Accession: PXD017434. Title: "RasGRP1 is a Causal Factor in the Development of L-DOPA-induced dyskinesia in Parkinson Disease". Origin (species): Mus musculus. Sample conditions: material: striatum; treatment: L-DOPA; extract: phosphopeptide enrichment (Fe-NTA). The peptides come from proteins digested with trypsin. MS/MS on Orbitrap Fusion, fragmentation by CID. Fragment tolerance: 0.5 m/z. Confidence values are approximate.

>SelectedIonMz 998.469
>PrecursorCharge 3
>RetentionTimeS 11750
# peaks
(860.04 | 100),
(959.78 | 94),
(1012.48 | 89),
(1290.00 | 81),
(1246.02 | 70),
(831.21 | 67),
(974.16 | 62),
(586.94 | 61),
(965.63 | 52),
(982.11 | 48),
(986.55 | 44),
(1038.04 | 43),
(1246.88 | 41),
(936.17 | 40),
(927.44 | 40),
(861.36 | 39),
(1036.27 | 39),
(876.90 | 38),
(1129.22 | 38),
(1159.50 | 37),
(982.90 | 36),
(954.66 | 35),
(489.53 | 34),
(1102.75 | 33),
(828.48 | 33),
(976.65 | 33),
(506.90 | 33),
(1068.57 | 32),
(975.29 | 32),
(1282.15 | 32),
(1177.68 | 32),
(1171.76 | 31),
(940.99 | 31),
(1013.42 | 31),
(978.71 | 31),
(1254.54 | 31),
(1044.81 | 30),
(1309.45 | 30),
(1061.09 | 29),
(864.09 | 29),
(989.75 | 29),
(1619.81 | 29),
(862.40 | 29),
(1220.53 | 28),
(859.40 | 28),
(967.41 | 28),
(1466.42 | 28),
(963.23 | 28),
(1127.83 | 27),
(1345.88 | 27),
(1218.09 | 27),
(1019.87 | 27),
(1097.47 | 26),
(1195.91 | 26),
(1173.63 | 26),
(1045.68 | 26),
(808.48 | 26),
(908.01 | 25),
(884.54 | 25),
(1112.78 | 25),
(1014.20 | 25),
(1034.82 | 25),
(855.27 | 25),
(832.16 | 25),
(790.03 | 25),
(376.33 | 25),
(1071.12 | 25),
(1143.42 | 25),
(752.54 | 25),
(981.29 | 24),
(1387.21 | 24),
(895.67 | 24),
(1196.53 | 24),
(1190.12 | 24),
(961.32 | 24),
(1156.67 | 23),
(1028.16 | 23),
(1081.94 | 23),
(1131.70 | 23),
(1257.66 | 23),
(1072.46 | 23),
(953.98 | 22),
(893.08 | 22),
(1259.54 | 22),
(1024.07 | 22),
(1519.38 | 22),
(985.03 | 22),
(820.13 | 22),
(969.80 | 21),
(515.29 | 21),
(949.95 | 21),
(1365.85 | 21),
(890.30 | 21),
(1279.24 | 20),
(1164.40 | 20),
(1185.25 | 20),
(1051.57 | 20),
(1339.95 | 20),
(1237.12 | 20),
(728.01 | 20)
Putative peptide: [+42.0106]-MELSPRS[+79.9663]PPEMLESDC[+57.0215]PSPLELK[+229.1629]
Assignment confidence: 75%
Lower-ranked matches: [+42.0106]-MELS[+79.9663]PRSPPEMLESDC[+57.0215]PSPLELK[+229.1629], 20%
Same sequence; the site is what is uncertain.
Protein's organism: Mus musculus | Precursor neutral mass: 2992.385 Da
Peak identities (first sequence): y1 = 376.33; y2 = 489.53; y5 = 828.48; y7 = 1012.48; y7(2+) = 506.90; y8(2+) = 586.94; y11(2+) = 752.54; y16(2+) = 1036.27; y19(2+) = 1246.02; y19(3+) = 831.21; y20(2+) = 1290.00; y20(3+) = 860.04; y22(3+) = 940.99; b13 = 1619.81; b22(2+) = 1309.45; precursor-H3PO4(3+) = 965.63; y7+i = 1013.42